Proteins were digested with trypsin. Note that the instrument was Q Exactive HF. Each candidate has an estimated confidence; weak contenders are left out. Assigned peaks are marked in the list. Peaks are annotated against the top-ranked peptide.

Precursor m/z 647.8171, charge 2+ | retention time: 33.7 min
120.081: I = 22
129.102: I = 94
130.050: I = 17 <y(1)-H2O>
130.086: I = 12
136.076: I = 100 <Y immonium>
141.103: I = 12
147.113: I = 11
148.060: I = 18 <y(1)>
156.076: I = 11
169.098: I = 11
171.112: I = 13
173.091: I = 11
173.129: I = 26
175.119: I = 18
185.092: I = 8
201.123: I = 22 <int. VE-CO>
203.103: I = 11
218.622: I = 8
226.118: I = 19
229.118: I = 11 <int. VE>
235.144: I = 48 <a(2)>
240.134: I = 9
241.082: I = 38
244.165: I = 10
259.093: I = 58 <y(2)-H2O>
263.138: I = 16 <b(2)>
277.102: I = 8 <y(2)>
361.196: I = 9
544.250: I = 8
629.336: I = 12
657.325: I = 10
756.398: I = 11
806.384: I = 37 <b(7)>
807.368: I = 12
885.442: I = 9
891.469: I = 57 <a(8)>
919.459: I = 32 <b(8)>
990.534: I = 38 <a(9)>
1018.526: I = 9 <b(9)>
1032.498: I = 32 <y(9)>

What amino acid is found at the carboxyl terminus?
E, glutamate.

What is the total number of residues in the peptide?
11 amino acid residues.

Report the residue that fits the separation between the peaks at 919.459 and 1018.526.
The residue matching the gap of 99.067 is valine (V), residue mass 99.068.

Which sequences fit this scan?
YVSERGNIVEE (99%)

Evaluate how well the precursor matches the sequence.
The m/z should be 647.8173 in theory, so the error is -0.3 ppm.